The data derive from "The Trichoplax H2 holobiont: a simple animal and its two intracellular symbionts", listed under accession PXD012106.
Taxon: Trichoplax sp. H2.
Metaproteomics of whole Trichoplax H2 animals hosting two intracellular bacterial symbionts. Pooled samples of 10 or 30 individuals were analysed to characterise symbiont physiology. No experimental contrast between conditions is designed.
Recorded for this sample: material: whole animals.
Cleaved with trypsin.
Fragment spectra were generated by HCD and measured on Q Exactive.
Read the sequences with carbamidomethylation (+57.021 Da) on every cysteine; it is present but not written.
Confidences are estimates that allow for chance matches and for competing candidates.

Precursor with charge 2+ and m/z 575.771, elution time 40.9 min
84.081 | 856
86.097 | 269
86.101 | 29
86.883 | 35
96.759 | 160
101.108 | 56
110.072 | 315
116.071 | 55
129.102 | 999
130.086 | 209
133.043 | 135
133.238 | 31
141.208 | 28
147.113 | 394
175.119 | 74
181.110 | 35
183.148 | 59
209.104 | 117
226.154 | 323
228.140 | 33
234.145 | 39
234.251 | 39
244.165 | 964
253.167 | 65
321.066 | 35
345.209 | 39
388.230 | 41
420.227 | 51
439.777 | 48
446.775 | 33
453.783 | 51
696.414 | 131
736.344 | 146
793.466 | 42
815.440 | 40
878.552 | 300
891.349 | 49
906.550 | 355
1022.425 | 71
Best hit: KGNDGVCCIK, firm
From protein: Profilin (TRIADDRAFT_35180, B3RIX1)
Protein positions: 84-93
Neutral mass: 1149.527 Da
Order taken from the database: G2-D4, G5-C7
Peak assignments:
ion	m/z
y1	147.113
y3	420.227
y6	736.344
y9	1022.425
b8	891.349
y1-H2O	129.102
y1-NH3	130.086
a1	101.108
imm. K-NH3	84.081
imm. L/I	86.097
imm. C(cam)	133.043